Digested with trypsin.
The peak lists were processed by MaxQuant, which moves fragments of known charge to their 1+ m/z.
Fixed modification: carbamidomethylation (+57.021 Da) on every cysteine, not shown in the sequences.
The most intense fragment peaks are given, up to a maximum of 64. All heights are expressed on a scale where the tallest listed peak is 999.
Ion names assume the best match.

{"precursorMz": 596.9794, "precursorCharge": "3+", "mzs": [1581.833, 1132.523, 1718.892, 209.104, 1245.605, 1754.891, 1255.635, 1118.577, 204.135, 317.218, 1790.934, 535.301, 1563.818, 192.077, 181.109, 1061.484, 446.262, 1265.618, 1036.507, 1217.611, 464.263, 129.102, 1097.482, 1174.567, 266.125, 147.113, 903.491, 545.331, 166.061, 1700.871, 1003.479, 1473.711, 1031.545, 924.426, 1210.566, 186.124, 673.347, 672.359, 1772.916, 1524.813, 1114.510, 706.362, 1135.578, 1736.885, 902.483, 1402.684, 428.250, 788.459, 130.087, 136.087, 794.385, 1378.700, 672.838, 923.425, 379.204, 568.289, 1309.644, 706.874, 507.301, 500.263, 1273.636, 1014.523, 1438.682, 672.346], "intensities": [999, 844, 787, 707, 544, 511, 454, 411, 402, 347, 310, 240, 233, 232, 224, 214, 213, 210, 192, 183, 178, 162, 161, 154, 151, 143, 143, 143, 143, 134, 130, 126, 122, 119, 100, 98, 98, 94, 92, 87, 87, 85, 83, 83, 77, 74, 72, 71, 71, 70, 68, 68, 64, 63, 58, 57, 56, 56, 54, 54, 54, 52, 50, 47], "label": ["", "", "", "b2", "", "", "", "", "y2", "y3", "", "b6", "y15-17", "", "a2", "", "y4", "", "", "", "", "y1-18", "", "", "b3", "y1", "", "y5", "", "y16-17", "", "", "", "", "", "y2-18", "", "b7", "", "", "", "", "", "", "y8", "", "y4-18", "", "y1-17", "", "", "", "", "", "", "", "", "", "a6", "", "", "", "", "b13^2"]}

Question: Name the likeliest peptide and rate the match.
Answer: {"AHGIGVHSQDEIVELGK": "secure"}

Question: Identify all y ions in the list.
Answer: y1, y2, y3, y4, y5 and y8.

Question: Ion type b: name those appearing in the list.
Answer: b2, b3, b6, b7 and b13.

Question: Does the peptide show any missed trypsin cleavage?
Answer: None present.

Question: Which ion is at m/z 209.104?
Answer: mz=209.104; ion=b2; description=the first 2 residues (AH), charge 1+